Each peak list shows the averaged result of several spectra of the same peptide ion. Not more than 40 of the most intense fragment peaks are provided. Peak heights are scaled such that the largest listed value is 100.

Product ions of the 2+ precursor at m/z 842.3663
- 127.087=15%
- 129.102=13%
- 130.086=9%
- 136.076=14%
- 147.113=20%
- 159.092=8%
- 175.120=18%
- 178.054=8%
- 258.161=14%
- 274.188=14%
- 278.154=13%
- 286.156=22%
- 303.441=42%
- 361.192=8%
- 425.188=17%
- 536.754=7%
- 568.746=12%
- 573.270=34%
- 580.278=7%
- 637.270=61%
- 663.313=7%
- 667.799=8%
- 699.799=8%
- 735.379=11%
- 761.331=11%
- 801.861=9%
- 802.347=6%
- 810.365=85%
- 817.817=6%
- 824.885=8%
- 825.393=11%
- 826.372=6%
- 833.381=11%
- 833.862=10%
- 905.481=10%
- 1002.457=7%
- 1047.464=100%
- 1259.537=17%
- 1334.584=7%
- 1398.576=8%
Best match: VWFDNRNDPDM(+15.99)MK
Reliability: 95%
Not ruled out: VWFDNRNDPDMM(+15.99)K, 5%
Same sequence; the site is what is uncertain.
Modified residues: oxidation on M11 | Elemental formula: C72H106N20O23S2 | Theoretical neutral mass: 1682.7181 Da | Matched intensity: 69% | Cleavages seen: 6 of 12 | Protein match: Penicillin-binding protein activator LpoA (lpoA, P45464) | Protein's organism: Escherichia coli | Residues the ladder does not order: V1-W2, F3-D4, N5-D8, P9-D10
Matched peaks under the best match: {"y1-H2O": 129.102, "y1-NH3": 130.086, "y1": 147.113, "Imm-W": 159.092, "a2": 258.161, "y2": 278.154, "b2": 286.156, "y3-CH4SO": 361.192, "y3": 425.188, "y9-CH4SO++": 536.754, "y9++": 568.746, "y5-CH4SO": 573.270, "y5": 637.270, "y11-CH4SO++": 667.799, "y11++": 699.799, "y7-CH4SO": 802.347, "prec-CH4SO++": 810.365, "prec-NH3++": 833.862, "b8": 1047.464, "b10": 1259.537, "y11-CH4SO": 1334.584, "y11": 1398.576}

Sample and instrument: The analysed material came from Escherichia coli. Spectra were acquired by HCD fragmentation.